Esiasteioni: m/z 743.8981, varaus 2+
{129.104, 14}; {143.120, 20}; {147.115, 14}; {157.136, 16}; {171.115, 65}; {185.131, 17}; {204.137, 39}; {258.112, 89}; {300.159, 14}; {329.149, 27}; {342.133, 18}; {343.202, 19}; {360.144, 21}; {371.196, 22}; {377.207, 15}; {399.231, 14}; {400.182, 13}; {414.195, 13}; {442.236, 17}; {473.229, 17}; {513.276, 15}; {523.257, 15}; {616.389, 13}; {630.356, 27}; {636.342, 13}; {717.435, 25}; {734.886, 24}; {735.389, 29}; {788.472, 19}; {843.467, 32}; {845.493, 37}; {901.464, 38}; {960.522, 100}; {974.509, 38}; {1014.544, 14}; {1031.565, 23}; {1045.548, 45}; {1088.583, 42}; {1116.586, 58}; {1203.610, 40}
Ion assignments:
129.10	y1-18
147.12	y1
204.14	y2
342.13	b3-18
360.14	b3
473.23	b4
523.26	y5
636.34	y6
734.89	precursor-18(2+)
735.39	precursor-18(2+) isotope
901.46	y8
1014.54	y9
Call: ETELIHQLGFDGK
Match confidence: 90%
Modified residues: none; Theoretical neutral mass: 1485.7464 Da; Intensity explained: 23%; Observed mass: 1485.782 Da; Stretches of unproven order: E1-E3, H6-Q7, G9-D11
Probably mixed in: ADAIAAMVNGPVTEK, charge 2, m/z 743.88; its peaks: b3 258.11, b4 371.20, y3 377.21, b5 442.24, b6 513.28, y6 630.36, y8 843.47, y9 974.51, y10 1045.55, y11 1116.59

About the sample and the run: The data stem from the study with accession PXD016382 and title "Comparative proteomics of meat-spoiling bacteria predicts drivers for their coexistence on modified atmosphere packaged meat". Recorded for this sample: material: bacterial cells; medium: meat simulation medium; time: exponential growth phase. For digestion, trypsin was used. Instrument: Q Exactive HF-X (fragmentation by HCD).